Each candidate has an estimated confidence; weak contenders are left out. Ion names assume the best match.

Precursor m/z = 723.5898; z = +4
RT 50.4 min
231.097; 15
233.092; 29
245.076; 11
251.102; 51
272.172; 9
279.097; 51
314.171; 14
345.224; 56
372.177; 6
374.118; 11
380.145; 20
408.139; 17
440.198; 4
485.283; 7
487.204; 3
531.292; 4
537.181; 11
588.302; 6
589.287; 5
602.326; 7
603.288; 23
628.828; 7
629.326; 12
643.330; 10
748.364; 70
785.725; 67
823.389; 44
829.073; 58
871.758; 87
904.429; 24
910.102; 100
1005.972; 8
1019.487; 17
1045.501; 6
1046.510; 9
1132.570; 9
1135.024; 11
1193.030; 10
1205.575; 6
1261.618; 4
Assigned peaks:
  345.224 y3 +GLR
  531.292 y5 +AD
  904.429 y9
  785.725 y21+++
  871.758 y23+++ +EE
  910.102 y24+++ +D
  279.097 b2 +YD
  408.139 b3 +E
  537.181 b4 +E
  251.102 a2
  380.145 a3
  245.076 int DE
  372.177 int EEL
  374.118 int DEE
  487.204 int DEEL
Proposed peptide: YDEELEGERPHSFRLEQGGMADGLR
Probability: 0.90
Could also be: none close
Modifications: none
Formula: C122H187N37O43S
Theoretical neutral mass: 2890.3304 Da
Error: -0.1 ppm
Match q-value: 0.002
From protein: U4/U6.U5 tri-snRNP-associated protein 1 (Sart1, Q9Z315)
Measured neutral mass: 2890.330 Da

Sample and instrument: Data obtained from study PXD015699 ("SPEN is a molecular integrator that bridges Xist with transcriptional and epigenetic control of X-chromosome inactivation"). This sample is of Mus musculus origin. Recorded for this sample: material: nuclear extract; extract: GFP-trap immunoprecipitate. The proteins had been digested by trypsin. These are HCD spectra acquired on Q Exactive HF-X.